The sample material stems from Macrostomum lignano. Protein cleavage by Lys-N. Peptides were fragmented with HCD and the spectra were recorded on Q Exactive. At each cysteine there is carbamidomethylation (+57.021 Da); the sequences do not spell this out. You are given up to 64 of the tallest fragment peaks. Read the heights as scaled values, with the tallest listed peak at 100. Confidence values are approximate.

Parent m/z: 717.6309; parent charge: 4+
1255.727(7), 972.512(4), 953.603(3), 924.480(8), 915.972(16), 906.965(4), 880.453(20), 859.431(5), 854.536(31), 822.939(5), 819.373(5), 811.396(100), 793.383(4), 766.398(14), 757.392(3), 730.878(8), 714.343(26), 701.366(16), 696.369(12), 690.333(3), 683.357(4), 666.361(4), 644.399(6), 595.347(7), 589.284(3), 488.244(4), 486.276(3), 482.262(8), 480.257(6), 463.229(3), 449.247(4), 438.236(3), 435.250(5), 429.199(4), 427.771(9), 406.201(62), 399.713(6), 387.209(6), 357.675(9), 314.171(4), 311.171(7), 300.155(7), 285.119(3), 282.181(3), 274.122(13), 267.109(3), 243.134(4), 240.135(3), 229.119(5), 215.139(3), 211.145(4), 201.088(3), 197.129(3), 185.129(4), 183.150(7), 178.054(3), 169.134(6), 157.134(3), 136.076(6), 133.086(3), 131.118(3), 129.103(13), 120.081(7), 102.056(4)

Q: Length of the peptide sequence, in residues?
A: It has 26 residues.

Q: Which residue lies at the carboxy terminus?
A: Aspartate (D)

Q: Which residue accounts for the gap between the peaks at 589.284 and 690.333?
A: It works out to 101.049, which fits threonine (T) (residue mass 101.048).

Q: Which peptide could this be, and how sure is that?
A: KEETTTEGKTLIEALDAIIPPERPTD
Reliability: 99%

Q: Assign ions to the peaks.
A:
102.056  immonium E
157.134  int AL-28
183.150  int IP-28
185.129  int AL
197.129  int TL-18
201.088  int EA
211.145  int IP
215.139  int TL
229.119  int LD
240.135  b2-18
243.134  int IE
300.155  int ALD
314.171  int IEA
357.675  y6(2+)
406.201  y7(2+)
429.199  int EALD
480.257  int PPER
589.284  b5
666.361  b12(2+)
690.333  b6
714.343  y6
730.878  b13(2+)
757.392  b14-18(2+)
766.398  b14(2+)
793.383  y7-18
811.396  y7
819.373  b7
822.939  b15(2+)
880.453  b16(2+)
906.965  b17-18(2+)
915.972  b17(2+)
924.480  y8
972.512  b18(2+)

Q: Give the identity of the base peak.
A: The peak at m/z 811.396 is assigned to y7, which represents the last 7 residues (PPERPTD), charge 1+.

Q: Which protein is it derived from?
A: Elongation factor 1-alpha (A0A1I8GGZ6), residues 225 to 250 (not unique: other genes encoding it, 6).

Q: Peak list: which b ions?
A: b5, b6, b7, b12, b13, b14, b15, b16, b17 and b18.

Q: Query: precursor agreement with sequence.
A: The error is +4.6 ppm relative to the theoretical m/z of 717.6276.